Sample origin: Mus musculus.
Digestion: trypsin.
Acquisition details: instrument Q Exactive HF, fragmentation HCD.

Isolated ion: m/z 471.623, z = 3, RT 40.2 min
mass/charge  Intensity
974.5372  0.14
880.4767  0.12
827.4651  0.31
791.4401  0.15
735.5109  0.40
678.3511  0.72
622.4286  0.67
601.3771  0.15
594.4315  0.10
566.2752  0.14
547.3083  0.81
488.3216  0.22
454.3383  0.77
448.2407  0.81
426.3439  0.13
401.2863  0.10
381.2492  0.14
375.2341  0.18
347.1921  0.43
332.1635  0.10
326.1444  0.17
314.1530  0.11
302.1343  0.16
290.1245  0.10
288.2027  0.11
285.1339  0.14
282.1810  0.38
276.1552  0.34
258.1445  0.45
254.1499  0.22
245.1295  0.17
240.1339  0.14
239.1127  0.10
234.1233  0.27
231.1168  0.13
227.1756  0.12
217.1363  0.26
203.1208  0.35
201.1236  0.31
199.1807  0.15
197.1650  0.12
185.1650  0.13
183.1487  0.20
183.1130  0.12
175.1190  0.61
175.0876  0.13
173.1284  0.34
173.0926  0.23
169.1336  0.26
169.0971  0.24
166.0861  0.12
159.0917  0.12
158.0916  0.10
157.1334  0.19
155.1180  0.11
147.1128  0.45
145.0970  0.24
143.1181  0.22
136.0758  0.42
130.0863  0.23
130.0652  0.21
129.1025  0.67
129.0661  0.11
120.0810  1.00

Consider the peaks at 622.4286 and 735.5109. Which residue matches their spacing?
The separation is 113.0823, consistent with leucine or isoleucine (L/I) at residue mass 113.0841.

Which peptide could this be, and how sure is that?
KILVPALMVTAEK
How sure: 99%

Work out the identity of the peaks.
129.1025: y1-18; 130.0863: y1-17; 147.1128: y1; 169.1336: b3-18^2; 258.1445: y2-18; 276.1552: y2; 282.1810: int PAL; 302.1343: int TAE; 314.1530: int MVT-18; 332.1635: int MVT; 347.1921: y3; 381.2492: int LVPA; 426.3439: a4; 448.2407: y4; 454.3383: b4; 547.3083: y5; 594.4315: a6; 622.4286: b6; 678.3511: y6; 735.5109: b7; 791.4401: y7

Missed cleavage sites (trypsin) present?
Yes, 1: after K1.

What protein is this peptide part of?
Bifunctional epoxide hydrolase 2 (Ephx2, P34914), residues 482 to 494.

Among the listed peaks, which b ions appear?
b4, b6 and b7.